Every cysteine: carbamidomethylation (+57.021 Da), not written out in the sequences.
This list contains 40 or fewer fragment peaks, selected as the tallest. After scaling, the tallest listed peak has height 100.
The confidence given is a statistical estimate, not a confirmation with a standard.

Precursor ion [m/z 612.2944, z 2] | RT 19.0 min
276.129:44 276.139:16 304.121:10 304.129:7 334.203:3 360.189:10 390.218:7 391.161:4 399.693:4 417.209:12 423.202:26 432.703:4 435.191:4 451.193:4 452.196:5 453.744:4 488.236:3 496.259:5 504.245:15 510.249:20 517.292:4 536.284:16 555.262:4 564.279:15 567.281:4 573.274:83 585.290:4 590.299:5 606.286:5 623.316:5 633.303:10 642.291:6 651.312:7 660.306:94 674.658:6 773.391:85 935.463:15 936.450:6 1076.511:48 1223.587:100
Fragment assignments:
  573.27 y4
  660.31 y5
  773.39 y6
  936.45 y7
  510.25 y8++
  1076.51 y9
  451.19 b4
  564.28 b5
  651.31 b6
  555.26 y4-H2O
  642.29 y5-H2O
  633.30 b6-H2O
  423.20 a4
  536.28 a5
  623.32 a6
  1223.59 precursor
  304.13 int(GT(-h2o)Y)
  360.19 int(T(-h2o)YL)
  417.21 int(GT(-h2o)YL)
ID: FGT(-h2o)YLSPWDR [90%]
Modified residues: dehydration on T3
Molecular formula: C59H78N14O15
Monoisotopic mass: 1222.5771 Da
Explained intensity: 76%
Cleavages seen: 6 of 9
Protein match: alpha-L-fucosidase (Amuc_0392, B2UNB9)
Location: 159-168
Taxon: Akkermansia muciniphila
Measured neutral mass: 1222.574 Da
Stretches of unproven order: P7-R10

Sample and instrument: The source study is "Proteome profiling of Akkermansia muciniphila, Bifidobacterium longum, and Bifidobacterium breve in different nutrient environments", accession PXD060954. This sample is of Akkermansia muciniphila ATCC BAA-835 origin. Experimental condition: strain: ATCC BAA-835; treatment: monoculture; medium: BHI base medium; material: cell pellet; time: 24 h. Protease for the digest: trypsin. MS used: timsTOF Pro.